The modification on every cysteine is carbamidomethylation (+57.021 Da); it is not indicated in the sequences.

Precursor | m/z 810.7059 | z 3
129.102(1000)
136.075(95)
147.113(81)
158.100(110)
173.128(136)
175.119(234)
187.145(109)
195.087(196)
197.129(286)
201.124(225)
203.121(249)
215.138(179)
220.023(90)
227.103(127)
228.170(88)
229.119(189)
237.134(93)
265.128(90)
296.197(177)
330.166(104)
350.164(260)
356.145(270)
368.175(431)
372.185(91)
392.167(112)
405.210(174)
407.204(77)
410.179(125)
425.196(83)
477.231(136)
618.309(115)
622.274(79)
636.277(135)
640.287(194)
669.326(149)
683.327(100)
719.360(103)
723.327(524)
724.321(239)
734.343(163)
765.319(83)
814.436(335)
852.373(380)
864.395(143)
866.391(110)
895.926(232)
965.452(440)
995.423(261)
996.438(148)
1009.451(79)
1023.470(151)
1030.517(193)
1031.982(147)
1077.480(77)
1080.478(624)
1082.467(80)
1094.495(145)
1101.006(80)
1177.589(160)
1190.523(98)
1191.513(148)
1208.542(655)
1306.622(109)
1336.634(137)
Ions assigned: {"y(1) +R": 175.119, "y(3) +TM": 407.204, "y(6) +GMQ": 723.327, "y(7) +E": 852.373, "y(8) +L": 965.452, "y(9) +D": 1080.478, "y(10) +Q": 1208.542, "y(11) +K": 1336.634, "y(15)^2": 895.926, "y(18)^2 +GNT": 1031.982, "b(3) +MVH": 368.175, "b(4) +G": 425.196, "b(6) +NT": 640.287, "b(8) +PE": 866.391, "b(9) +E": 995.423, "b(10) +V": 1094.495, "y(10)-18": 1190.523, "y(10)-17": 1191.513, "y(18)-17^2": 1023.470, "b(3)-18": 350.164, "b(6)-18": 622.274, "a(2)": 203.121, "internal HG": 195.087, "internal EV-28": 201.124, "internal PE": 227.103, "internal VK": 228.170, "internal EV": 229.119, "internal VH": 237.134, "internal PEE": 356.145, "internal KQD": 372.185, "internal HGNT": 410.179}
Best candidate: MVHGNTPEEVKQDLEGMQTMR
Reliability: near certain, 99%
Lower-ranked matches: none
Modified residues: none
Formula: C99H164N30O35S3
Mass error: -7.4 ppm
Explained intensity: 57%
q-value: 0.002
Neutral mass: 2429.096 Da
Cleavage: one end was not made by the enzyme
Order not shown by the fragments: M1-H3, N5-T6, P7-E8, G16-Q18, T19-M20

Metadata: Experimental condition: organism: Clostridium kluyveri-dominated enrichment culture; material: cell pellet; medium: mineral medium. The digestion used trypsin. Data were collected with HCD fragmentation on Q Exactive.